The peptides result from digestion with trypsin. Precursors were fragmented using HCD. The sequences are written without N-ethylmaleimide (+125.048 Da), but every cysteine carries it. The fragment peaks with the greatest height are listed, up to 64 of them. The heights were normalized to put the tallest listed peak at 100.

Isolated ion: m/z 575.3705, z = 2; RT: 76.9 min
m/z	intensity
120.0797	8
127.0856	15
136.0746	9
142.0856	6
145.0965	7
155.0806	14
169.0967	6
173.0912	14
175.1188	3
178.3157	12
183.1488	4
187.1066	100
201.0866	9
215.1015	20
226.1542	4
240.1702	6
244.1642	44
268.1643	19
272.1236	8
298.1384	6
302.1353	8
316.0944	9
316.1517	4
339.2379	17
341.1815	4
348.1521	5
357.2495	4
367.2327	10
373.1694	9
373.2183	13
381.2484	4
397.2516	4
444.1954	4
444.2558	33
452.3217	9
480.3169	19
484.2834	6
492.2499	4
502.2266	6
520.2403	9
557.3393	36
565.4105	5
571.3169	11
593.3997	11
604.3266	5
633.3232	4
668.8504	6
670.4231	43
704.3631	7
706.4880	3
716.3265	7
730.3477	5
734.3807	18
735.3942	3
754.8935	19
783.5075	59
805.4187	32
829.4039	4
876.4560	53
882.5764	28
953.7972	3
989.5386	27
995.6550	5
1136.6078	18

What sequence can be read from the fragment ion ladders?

For precursor m/z 575.3705 and charge 2+: neutral mass 1148.726 Da.

Stepping through the y ions from the C-terminus, beginning from water plus a proton (19.018):
y1 175.1188: +156.1010 = R
y3 373.2183: +198.0995 = perhaps P + T (order unknown)
y4 444.2558: +71.0375 = A
y5 557.3393: +113.0835 = L/I
y6 670.4231: +113.0838 = L/I
y7 783.5075: +113.0844 = L/I
y8 882.5764: +99.0689 = V
y9 995.6550: +113.0786 = L/I
How far from the last y ion to MH+? 154.08 = perhaps G + P (order unknown)

Starting from a proton (1.007), the b series reads from the N-terminus:
b2 155.0806: +154.0733 = perhaps G + P (order unknown)
b3 268.1643: +113.0837 = L/I
b4 367.2327: +99.0684 = V
b5 480.3169: +113.0842 = L/I
b6 593.3997: +113.0828 = L/I
b7 706.4880: +113.0883 = L/I

So far the sequence reads {154.0733}LVLLLA{198.0995}R, with masses in place of the unread parts. Any L could be I.

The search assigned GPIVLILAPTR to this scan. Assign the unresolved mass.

154.0733 = GP (calculated 154.074)
198.0995 = PT (calculated 198.100)
Its calculated mass is 1148.728 Da, and the precursor gives 1148.726.

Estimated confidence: very high, 99%
Fragment annotation:
  175.12 y1
  373.22 y3
  444.26 y4
  557.34 y5
  670.42 y6
  783.51 y7
  882.58 y8
  995.66 y9
  155.08 b2
  268.16 b3
  367.23 b4
  480.32 b5
  593.40 b6
  706.49 b7
  127.09 a2
  240.17 a3
  339.24 a4
  452.32 a5